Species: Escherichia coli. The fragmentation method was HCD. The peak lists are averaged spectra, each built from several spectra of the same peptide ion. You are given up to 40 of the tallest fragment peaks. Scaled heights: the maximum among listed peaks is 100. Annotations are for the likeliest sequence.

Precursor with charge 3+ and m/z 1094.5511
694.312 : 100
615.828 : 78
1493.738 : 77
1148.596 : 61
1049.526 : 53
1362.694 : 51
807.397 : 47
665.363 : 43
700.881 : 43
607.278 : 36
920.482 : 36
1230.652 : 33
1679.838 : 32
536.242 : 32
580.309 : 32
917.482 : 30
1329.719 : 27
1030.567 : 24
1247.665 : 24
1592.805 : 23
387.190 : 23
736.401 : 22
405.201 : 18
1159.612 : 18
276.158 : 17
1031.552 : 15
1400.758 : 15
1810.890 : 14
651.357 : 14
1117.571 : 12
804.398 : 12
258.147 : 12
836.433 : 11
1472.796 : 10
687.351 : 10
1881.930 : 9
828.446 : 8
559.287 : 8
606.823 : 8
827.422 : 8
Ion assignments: 276.158 y2+ +EK; 405.201 y3+ +E; 536.242 y4+ +M; 607.278 y5+ +A; 694.312 y6+ +S; 807.397 y7+ +I; 920.482 y8+ +L; 1049.526 y9+ +E; 1148.596 y10+ +V; 1247.665 y11+ +V; 1362.694 y12+ +D; 1493.738 y13+ +M; 1592.805 y14+ +V; 1679.838 y15+ +S; 1810.890 y16+ +M; 1881.930 y17+ +A; 804.398 b7+; 917.482 b8+ +I; 1030.567 b9+ +I; 1159.612 b10+ +E; 580.309 b10++; 1230.652 b11+ +A; 615.828 b11++; 1329.719 b12+ +V; 665.363 b12++; 1400.758 b13+ +A; 700.881 b13++; 736.401 b14++ +A; 258.147 y2-H2O+; 387.190 y3-H2O+; 606.823 b11-H2O++; 836.433 b16-H2O++
Call: MSITKDQIIEAVAAMSVMDVVELISAMEEK
Assignment confidence: 0.99
Alternative assignments: nothing close
PTMs: none; Monoisotopic mass: 3280.6315 Da; Explained intensity: 93%; From protein: Large ribosomal subunit protein bL12 (rplL, P0A7K2); Location: 1-30; Organism: Escherichia coli; Order taken from the database: M1-Q7, E29-K30